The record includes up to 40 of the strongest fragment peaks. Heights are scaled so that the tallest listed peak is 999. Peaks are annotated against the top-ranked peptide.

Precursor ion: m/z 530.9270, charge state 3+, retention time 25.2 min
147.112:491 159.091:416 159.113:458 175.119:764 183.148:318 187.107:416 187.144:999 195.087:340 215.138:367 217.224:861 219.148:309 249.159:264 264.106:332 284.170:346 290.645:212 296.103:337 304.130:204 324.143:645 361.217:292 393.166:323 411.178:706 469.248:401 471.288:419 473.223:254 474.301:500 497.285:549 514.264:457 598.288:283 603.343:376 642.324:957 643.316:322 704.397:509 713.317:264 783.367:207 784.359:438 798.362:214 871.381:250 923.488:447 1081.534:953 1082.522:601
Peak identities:
m/z 147.112: y1 +K
m/z 284.170: y2 +H
m/z 469.248: y4 +GQ
m/z 598.288: y5 +E
m/z 713.317: y6 +D
m/z 784.359: y7 +A
m/z 871.381: y8 +S
m/z 1081.534: y10 +PL
m/z 187.107: b2 +VS
m/z 290.645: y5-H2O++
m/z 159.113: a2
m/z 393.166: SWH-H2O internal
m/z 411.178: SWH internal
m/z 159.091: imm(W)
Peptide: VSWHPLSADEGQHK
Confidence: 0.99
Next best: nothing close
PTMs: none; Precursor error: +0.3 ppm; Explained intensity: 33%; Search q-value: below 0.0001; Observed mass: 1589.759 Da

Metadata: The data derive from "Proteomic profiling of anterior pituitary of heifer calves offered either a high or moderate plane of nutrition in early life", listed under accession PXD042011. The biological material was derived from Bos taurus. Sample details: material: anterior pituitary; treatment: high plane of nutrition; time: 21 weeks of age. Protease used: trypsin. Acquisition details: instrument Q Exactive HF, fragmentation HCD.